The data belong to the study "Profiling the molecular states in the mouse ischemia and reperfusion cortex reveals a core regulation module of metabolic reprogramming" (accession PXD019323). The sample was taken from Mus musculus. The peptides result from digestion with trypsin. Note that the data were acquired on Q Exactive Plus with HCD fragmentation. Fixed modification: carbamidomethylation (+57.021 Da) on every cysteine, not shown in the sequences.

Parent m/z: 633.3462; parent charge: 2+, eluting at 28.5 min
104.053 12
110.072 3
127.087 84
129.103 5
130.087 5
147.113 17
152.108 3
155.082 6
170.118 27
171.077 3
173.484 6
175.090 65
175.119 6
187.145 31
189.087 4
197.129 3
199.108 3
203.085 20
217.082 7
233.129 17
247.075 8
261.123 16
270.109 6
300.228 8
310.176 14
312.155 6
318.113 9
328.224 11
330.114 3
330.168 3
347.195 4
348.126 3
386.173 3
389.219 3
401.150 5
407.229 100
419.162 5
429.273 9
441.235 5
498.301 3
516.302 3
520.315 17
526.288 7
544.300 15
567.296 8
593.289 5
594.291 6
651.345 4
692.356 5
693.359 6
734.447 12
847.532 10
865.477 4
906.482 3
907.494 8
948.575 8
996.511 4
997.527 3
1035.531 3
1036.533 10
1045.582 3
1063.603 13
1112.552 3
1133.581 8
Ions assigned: 147.113 (y1) | 310.176 (y2) | 407.229 (y3) | 520.315 (y4) | 734.447 (y5) | 847.532 (y6) | 948.575 (y7) | 1063.603 (y8) | 203.085 (b2) | 318.113 (b3) | 419.162 (b4) | 129.103 (y1-H2O) | 130.087 (y1-NH3) | 389.219 (y3-H2O) | 401.150 (b4-H2O) | 175.090 (a2) | 189.087 (int DT-CO) | 217.082 (int DT) | 233.129 (int PY-CO) | 247.075 (int MD) | 261.123 (int PY) | 300.228 (int LK(hib)-CO) | 312.155 (int DTL-H2O) | 328.224 (int LK(hib)) | 330.114 (int MDT-H2O) | 330.168 (int DTL) | 348.126 (int MDT) | 429.273 (int TLK(hib)) | 544.300 (int DTLK(hib)) | 104.053 (M immonium)
Peptide: AMDTLK(hib)IPYK
Match confidence: highly likely, 90%
PTMs: hydroxyisobutyrylation on K6
Chemical formula: C58H96N12O17S
Precursor error: +3.3 ppm
Intensity explained: 60%
Cleavages seen: 8 of 9
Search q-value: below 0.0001
From protein: Guanine nucleotide-binding protein G(q) subunit alpha (Gnaq, P21279)
Location: 93-102
Observed mass: 1264.678 Da
Residues the ladder does not order: A1-M2